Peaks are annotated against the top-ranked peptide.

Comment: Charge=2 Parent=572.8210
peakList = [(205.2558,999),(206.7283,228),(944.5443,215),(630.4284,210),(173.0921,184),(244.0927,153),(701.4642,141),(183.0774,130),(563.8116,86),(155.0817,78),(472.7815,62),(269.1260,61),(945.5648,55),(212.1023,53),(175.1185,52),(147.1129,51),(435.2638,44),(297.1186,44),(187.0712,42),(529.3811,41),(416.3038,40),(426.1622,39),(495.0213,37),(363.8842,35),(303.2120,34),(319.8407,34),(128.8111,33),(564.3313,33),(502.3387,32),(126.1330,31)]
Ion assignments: y_1 (147.11); a_2 (173.09); b_2-H2O (183.08); GE internal (187.07); GGE internal (244.09); b_4-H2O (297.12); y_2 (303.21); y_3 (416.30); b_5-H2O (426.16); y_8-H2O++ (435.26); y_9++ (472.78); y_4 (529.38); precursor-H2O++ (563.81); y_5 (630.43); y_6 (701.46); y_9 (944.54)
Peptide call: EAGGEATLLRK (99%)
Modified residues: none
Precursor mass error: +2.3 ppm
Explained intensity: 46%
Bonds covered: 7 of 10
Protein: Translation initiation factor 2 subunit alpha (eif2a, Q8U1R5)
Location: 253-263
Species: Pyrococcus furiosus
Observed mass: 1143.627 Da

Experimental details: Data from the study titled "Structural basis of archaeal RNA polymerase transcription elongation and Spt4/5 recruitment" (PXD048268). Sample species: Pyrococcus furiosus. Sample details: material: His-tag affinity eluate from cell lysate; genotype: His-tagged rpoD (RNA polymerase subunit D); treatment: pulldown bait: His-tagged RNA polymerase; time: 12 hours growth; medium: half-strength SME with yeast extract, peptone, pyruvate; setting: 95 °C, anaerobic. Digested with trypsin. Instrument used: Q Exactive HF.